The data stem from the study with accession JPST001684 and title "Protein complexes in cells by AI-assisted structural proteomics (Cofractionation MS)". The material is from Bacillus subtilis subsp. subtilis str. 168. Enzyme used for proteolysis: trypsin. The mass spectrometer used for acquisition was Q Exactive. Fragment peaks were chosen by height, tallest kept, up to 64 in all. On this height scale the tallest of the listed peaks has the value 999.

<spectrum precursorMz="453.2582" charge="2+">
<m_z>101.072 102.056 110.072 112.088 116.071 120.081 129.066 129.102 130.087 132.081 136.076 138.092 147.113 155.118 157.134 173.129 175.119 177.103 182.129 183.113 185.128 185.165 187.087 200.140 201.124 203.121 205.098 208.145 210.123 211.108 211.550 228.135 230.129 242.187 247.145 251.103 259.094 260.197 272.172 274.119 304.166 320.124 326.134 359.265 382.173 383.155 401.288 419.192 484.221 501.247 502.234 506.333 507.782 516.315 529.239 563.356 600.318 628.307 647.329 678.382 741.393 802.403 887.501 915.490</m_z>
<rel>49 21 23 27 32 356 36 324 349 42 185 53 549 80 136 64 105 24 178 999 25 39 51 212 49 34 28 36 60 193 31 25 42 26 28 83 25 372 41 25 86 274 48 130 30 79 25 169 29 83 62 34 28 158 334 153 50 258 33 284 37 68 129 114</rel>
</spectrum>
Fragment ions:
y1 +K: 147.11
y2 +I: 260.20
y3 +V: 359.27
y4 +F: 506.33
y5 +G: 563.36
y6 +D: 678.38
b2 +QV: 228.14
y1-18: 129.10
y1-17: 130.09
y2-18: 242.19
b2-18: 210.12
b2-17: 211.11
b3-17: 326.13
b4-18: 382.17
b4-17: 383.16
b5-18: 529.24
b6-18: 628.31
b7-18: 741.39
a1: 101.07
a2: 200.14
internal GF-28: 177.10
internal GF: 205.10
internal FV: 247.15
internal GFV: 304.17
internal DGF: 320.12
internal VDGF: 419.19
F immonium: 120.08
Sequence: QVDGFVIK [high, 99%]
Molecular formula: C42H68N10O12 | Calculated mass: 904.5018 Da | Backbone bonds with an ion: 6 of 7 | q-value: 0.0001 | From protein: Aconitate hydratase A (citB, P09339) | Position in protein: 59-66 | Species: Bacillus subtilis | Order not shown by the fragments: Q1-V2